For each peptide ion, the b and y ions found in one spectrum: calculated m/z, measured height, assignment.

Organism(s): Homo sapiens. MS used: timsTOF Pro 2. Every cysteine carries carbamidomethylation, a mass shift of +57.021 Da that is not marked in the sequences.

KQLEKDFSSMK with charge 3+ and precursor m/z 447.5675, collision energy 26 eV
257.161 49 b2
365.185 92 y3
371.708 74 b6++
421.707 88 y7++
452.217 30 y4
486.229 22 y8++
499.287 27 b4
532.275 29 b9++
542.771 100 y9++
597.795 44 b10++
599.286 55 y5
606.800 80 y10++
714.313 48 y6
742.409 28 b6
842.408 50 y7
971.450 36 y8

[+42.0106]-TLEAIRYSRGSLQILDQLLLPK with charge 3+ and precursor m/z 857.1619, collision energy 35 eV
244.166 75 y2
470.334 99 y4
595.320 68 b10++
711.476 51 y6
815.949 73 b14++
930.005 36 b16++
939.587 48 y8
994.034 100 b17++
1050.576 53 b18++
1107.118 54 b19++
1163.660 76 b20++
1189.632 29 b10

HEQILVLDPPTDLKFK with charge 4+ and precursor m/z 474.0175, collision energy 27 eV
395.167 48 b3
424.747 53 y7++
473.274 61 y8++
508.251 56 b4
622.338 39 b11++
650.387 100 y5
720.404 46 b6
751.435 41 y6
848.488 48 y7
945.540 32 y8
1060.567 41 y9

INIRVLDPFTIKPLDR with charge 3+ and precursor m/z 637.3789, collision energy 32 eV
228.134 38 b2
314.692 30 y5++
355.240 39 b6++
403.230 38 y3
421.758 45 y7++
461.279 41 b8++
495.293 46 y8++
500.283 77 y4
534.814 44 b9++
543.819 89 y9++
596.388 34 b5
628.378 34 y5
657.874 46 y11++
709.472 17 b6
741.462 33 y6
824.499 100 b7
842.001 47 y14++
842.509 38 y7
868.509 29 b15++
921.552 19 b8
989.578 18 y8
1068.620 10 b9
1086.631 16 y9
1169.668 40 b10
1282.752 8 b11

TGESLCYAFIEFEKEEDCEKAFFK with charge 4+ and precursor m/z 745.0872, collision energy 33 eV
288.119 53 b3
294.181 35 y2
375.151 46 b4
441.250 42 y3
465.231 40 y7++
488.235 22 b5
512.287 59 y4
640.382 24 y5
648.266 55 b6
715.835 38 y11++
769.424 34 y6
853.890 40 y13++
882.366 11 b8
918.411 23 y14++
929.455 12 y7
974.953 41 y15++
1029.435 15 b9
1048.488 48 y16++
1084.006 100 y17++
1165.538 41 y18++
1245.553 70 y19++
1430.662 10 y11

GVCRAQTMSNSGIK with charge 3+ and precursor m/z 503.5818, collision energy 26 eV
272.637 29 b5++
317.128 16 b3
317.218 24 y3
404.250 17 y4
419.210 29 y8++
473.229 25 b4
518.293 30 y5
544.266 21 b5
553.247 24 b10++
596.809 25 y11++
605.325 24 y6
672.325 17 b6
676.824 100 y12++
736.366 24 y7
773.372 12 b7
837.413 29 y8
904.413 8 b8
991.445 10 b9
1249.541 22 b12

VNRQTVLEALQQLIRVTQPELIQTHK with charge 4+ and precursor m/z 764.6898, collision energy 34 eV
470.764 4 b8++
483.274 31 y8++
506.283 100 b9++
513.278 74 y4
626.362 29 y5
626.854 62 b11++
690.883 35 b12++
698.394 36 b6
739.446 34 y6
747.425 14 b13++
781.954 41 y13++
803.967 37 b14++
811.478 17 b7
838.496 56 y14++
882.018 54 b15++
902.526 23 y15++
940.521 27 b8
965.541 35 y8
966.555 27 y16++
1011.558 40 b9
1046.105 14 b18++
1123.137 23 y19++
1124.642 17 b10
1179.679 47 y20++
1194.648 17 y10
1386.790 34 b24++

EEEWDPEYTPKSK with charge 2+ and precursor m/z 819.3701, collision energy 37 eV
259.092 100 b2
388.135 85 b3
459.293 62 y4
560.340 96 y5
689.241 72 b5
723.404 79 y6
852.446 71 y7
915.337 54 b7
949.499 84 y8
1064.526 37 y9
1078.400 64 b8
1179.448 72 b9
1250.605 41 y10
1404.595 59 b11

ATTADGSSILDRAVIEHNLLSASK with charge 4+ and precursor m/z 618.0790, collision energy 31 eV
732.425 74 y7
833.468 94 y15++
890.010 64 y16++
933.526 65 y17++
998.527 48 y9
1005.553 100 y19++
1111.611 62 y10

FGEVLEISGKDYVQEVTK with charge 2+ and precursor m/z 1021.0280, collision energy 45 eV
476.271 100 y4
703.398 97 y6
1166.605 14 y10
1253.637 67 y11
1366.721 10 y12

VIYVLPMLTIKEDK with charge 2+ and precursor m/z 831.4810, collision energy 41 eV
213.160 28 b2
262.140 16 y2
376.223 91 b3
391.182 19 y3
475.292 100 b4
519.277 18 y4
588.376 34 b5
632.361 17 y5
733.409 30 y6
816.469 9 b7
846.493 16 y7
929.553 10 b8
977.534 19 y8
1030.601 11 b9
1074.586 60 y9
1143.685 18 b10
1187.670 27 y10
1286.739 13 y11
1400.822 15 b12
1449.802 10 y12
1562.886 8 y13

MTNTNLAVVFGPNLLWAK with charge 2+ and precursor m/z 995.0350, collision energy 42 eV
404.229 62 y3
448.186 43 b4
517.313 45 y4
562.229 35 b5
630.397 27 y5
675.313 100 b6
744.440 22 y6
746.350 23 b7
841.493 60 y7
845.419 67 b8
898.515 61 y8
944.487 22 b9
1045.583 35 y9
1091.555 34 b10
1144.651 61 y10
1148.577 5 b11
1243.720 26 y11
1314.757 25 y12
1427.841 25 y13
1472.757 35 b14
1541.884 44 y14
1585.841 43 b15